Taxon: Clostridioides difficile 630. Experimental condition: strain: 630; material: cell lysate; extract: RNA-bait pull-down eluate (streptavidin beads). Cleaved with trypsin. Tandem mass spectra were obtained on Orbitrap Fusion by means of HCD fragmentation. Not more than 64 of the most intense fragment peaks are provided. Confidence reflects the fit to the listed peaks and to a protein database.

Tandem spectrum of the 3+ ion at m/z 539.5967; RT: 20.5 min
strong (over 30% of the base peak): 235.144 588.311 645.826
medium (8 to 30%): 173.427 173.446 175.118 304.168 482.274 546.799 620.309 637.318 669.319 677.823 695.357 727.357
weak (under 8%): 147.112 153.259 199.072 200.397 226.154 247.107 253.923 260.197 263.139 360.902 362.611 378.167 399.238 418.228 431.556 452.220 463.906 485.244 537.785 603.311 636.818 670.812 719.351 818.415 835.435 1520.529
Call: YVDM(ox)EKVEFRER (99%)
PTMs: oxidation on M4 | Theoretical neutral mass: 1615.7664 Da | Precursor mass error: +1.1 ppm | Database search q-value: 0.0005 | Source protein: Nad dependent epimerase/dehydratase family protein (CD630_36040, Q181K7) | Residues: 239-250 | Residues the ladder does not order: V7-E8, F9-E11
Fragment annotation: 175.118 y1, 235.144 a2, 263.139 b2, 304.168 y4^2, 378.167 b3, 418.228 y6^2, 452.220 y10^3, 482.274 y7^2, 485.244 y11^3, 537.785 y8-H2O^2, 546.799 y8^2, 588.311 y9-CH4SO^2, 620.309 y9^2, 645.826 y10-CH4SO^2, 669.319 y10-NH3^2, 677.823 y10^2, 695.357 y11-CH4SO^2, 719.351 y5-NH3, 727.357 y11^2, 818.415 y6-NH3, 835.435 y6